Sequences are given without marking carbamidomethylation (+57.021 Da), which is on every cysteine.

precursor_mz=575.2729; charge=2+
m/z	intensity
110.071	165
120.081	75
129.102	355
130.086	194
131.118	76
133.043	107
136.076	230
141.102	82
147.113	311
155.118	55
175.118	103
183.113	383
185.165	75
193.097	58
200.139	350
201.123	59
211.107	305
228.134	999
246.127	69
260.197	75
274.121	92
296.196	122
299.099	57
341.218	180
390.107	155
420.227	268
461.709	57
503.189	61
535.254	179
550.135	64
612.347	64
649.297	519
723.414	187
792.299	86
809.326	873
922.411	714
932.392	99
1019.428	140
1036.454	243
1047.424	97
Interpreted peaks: 147.113 (y1); 260.197 (y2); 420.227 (y3); 535.254 (y4); 649.297 (y5); 809.326 (y6); 922.411 (y7); 461.709 (y7 2+); 1036.454 (y8); 228.134 (b2); 341.218 (b3); 129.102 (y1-H2O); 130.086 (y1-NH3); 792.299 (y6-NH3); 1019.428 (y8-NH3); 211.107 (b2-NH3); 200.139 (a2); 246.127 (int LC-CO); 274.121 (int LC); 390.107 (int CND); 503.189 (int LCND); 550.135 (int CNDC); 133.043 (imm. C(cam))
Proposed peptide: LNLCNDCLK
Certainty: 99%
Calculated monoisotopic mass: 1148.5318 Da | Error: -0.5 ppm | Matched intensity: 76% | Cleavages seen: 8 of 8 | Source protein: Tripartite motif-containing protein 42 (TRIM42, Q8IWZ5) | Protein positions: 256-264 | Taxon: Homo sapiens | Precursor neutral mass: 1148.531 Da

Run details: Source species: Homo sapiens. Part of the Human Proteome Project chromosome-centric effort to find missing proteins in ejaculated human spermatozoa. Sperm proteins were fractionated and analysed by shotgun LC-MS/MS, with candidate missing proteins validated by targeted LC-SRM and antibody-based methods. Sample conditions: material: ejaculated spermatozoa. The peptides result from digestion with trypsin. The data were collected using HCD fragmentation.